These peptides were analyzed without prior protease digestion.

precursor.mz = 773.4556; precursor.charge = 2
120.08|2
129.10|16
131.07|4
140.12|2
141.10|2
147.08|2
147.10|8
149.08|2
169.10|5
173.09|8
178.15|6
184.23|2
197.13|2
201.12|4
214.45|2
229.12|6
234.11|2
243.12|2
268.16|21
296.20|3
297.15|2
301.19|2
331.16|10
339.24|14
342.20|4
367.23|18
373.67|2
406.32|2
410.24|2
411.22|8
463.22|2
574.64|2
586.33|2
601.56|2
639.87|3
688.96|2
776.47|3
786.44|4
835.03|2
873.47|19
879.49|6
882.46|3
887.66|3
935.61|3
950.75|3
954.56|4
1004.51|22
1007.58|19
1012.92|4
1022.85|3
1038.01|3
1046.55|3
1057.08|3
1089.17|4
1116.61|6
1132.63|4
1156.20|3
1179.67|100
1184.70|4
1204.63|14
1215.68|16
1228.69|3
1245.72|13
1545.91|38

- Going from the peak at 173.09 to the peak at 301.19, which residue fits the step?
  They sit 128.10 apart, and that matches lysine (K) (residue mass 128.09).

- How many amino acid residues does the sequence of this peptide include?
  Its length is 15 residues.

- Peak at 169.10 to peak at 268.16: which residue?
  With a residue mass of 99.07, valine (V) matches the gap of 99.06.

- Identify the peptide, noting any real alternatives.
  APVVPQALIDQLKPG
Assignment confidence: almost certain

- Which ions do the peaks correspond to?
  173.09 y2, 301.19 y3, 954.56 y9, 1179.67 y11, 639.87 y12^2+, 169.10 b2, 268.16 b3, 367.23 b4, 776.47 b8, 1132.63 b11, 1245.72 b12, 1228.69 b12-17, 141.10 a2, 339.24 a4, 296.20 int. PVV, 297.15 int. PQA, 410.24 int. PQAL
Apparently also in the isolation window: EVISLMSSLRVPSQ, charge 2, m/z 773.42; its peaks: 147.08 y1, 229.12 b2, 234.11 y2, 331.16 y3, 342.20 b3, 586.33 y5, 786.44 y7, 873.47 y8, 1004.51 y9, 1116.61 b10, 1204.63 y11, 1215.68 b11